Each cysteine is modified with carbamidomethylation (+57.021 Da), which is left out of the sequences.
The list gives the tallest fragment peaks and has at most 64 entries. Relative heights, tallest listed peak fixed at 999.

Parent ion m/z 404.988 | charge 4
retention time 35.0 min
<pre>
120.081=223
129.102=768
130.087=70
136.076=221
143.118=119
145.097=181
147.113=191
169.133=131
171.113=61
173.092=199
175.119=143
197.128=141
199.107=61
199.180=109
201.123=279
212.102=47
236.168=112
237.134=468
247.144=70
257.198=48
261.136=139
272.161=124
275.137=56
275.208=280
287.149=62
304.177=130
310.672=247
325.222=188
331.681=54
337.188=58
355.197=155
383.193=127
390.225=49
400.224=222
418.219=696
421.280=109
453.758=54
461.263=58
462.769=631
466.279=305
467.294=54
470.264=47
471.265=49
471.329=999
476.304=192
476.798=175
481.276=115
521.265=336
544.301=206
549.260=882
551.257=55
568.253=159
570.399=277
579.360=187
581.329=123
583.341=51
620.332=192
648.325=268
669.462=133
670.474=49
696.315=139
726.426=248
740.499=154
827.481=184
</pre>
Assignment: FRNMVQTAVVPVKK
Certainty: very high
Other contenders: -
Modifications: none
Chemical formula: C73H125N21O18S
Monoisotopic mass: 1615.9232 Da
Share of listed intensity explained: 62%
Protein's organism: Homo sapiens
Measured neutral mass: 1615.923 Da
Order not fixed by the main ion series: F1-R2, P11-V12
Peak assignments: 147.113: y1, 275.208: y2, 471.329: y4, 236.168: y4 2+, 570.399: y5, 669.462: y6, 740.499: y7, 421.280: y8 2+, 304.177: b2, 418.219: b3, 549.260: b4, 275.137: b4 2+, 648.325: b5, 129.102: y1-H2O, 130.087: y1-NH3, 257.198: y2-H2O, 476.304: y9-H2O 2+, 476.798: y9-NH3 2+, 726.426: y13-H2O 2+, 287.149: b2-NH3, 390.225: a3, 521.265: a4, 620.332: a5, 143.118: int AV-CO, 145.097: int TA-CO, 169.133: int VP-CO, 171.113: int AV, 173.092: int TA, 197.128: int VP, 272.161: int TAV, 325.222: int PVK, 120.081: Imm-F

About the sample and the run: This sample is of Homo sapiens origin. Proteins were subjected to digestion with trypsin. The fragments were produced by HCD.